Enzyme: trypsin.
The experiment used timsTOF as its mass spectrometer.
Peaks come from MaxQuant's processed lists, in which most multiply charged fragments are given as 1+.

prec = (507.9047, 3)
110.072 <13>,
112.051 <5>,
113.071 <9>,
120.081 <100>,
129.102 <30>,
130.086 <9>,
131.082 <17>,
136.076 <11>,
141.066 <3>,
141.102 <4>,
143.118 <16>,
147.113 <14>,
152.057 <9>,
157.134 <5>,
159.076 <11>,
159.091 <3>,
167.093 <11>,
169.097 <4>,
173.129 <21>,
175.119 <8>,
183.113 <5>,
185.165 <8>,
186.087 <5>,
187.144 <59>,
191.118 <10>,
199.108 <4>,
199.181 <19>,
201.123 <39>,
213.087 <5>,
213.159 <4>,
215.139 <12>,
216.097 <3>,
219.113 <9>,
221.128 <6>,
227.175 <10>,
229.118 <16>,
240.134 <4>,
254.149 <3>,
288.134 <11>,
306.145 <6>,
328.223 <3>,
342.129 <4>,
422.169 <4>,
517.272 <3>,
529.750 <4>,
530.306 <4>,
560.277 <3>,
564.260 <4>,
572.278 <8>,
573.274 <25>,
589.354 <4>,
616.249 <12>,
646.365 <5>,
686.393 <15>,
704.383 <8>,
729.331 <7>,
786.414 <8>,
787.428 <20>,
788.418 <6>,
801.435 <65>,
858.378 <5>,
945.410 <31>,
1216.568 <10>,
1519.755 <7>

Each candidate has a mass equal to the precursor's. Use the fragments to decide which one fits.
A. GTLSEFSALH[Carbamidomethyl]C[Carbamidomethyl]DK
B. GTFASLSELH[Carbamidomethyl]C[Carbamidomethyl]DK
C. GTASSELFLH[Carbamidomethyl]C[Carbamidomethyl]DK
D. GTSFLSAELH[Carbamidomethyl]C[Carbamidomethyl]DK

Which one? B, GTFASLSELH[Carbamidomethyl]C[Carbamidomethyl]DK. b and y ions matched: 5 for A, 10 for B, 5 for C and 6 for D.

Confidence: probable
What each peak is:
120.081  imm F
945.410  y7
129.102  y1-H2O
131.082  a2
147.113  y1
110.072  imm H
616.249  y4
159.076  b2
288.134  b3-H2O
1216.568  y10
130.086  y1-NH3
729.331  y5
306.145  b3
858.378  y6
422.169  y3
564.260  y9-H2O++
529.750  y8++
141.066  b2-H2O